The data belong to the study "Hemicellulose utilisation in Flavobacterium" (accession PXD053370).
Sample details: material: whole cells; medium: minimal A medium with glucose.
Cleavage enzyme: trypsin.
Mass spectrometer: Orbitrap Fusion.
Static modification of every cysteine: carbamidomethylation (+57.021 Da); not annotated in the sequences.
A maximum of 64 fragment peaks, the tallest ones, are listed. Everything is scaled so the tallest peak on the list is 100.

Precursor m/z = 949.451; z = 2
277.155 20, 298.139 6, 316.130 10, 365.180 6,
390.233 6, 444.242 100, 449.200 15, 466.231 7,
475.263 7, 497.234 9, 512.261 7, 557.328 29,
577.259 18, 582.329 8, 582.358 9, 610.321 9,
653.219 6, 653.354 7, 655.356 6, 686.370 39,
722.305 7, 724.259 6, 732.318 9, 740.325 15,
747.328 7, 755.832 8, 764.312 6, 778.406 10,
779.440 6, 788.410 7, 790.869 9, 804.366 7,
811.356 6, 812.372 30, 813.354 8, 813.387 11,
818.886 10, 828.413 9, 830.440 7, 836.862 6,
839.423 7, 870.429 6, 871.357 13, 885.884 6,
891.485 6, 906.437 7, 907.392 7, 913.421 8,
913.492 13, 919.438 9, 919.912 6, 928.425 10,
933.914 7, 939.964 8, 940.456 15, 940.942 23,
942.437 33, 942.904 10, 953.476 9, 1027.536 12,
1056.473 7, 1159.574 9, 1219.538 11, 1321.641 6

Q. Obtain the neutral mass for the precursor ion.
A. 1896.887 Da, from (m/z − 1.00728) × 2.

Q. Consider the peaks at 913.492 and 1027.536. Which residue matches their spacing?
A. The residue matching the gap of 114.044 is asparagine (N), residue mass 114.043.

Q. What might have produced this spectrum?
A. YVGEQYMNNIELPEAK
Probability correct: 0.99
Close rivals: nothing close

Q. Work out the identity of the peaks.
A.
y4+	444.242
y5+	557.328
y6+	686.370
y8+	913.492
y9+	1027.536
y11+	1321.641
b4+	449.200
b5+	577.259
b6+	740.325
b7+	871.357
b6-H2O+	722.305
precursor-H2O++	940.456
precursor-NH3++	940.942
int. PEA	298.139

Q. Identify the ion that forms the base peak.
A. m/z 444.242 is identified as y4+, representing the last 4 residues (PEAK), charge 1+.

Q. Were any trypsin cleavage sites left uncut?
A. None.

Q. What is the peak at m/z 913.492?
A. Ion y8+ is the peak at m/z 913.492: the last 8 residues (NIELPEAK), charge 1+.

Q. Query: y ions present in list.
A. y4, y5, y6, y8, y9 and y11.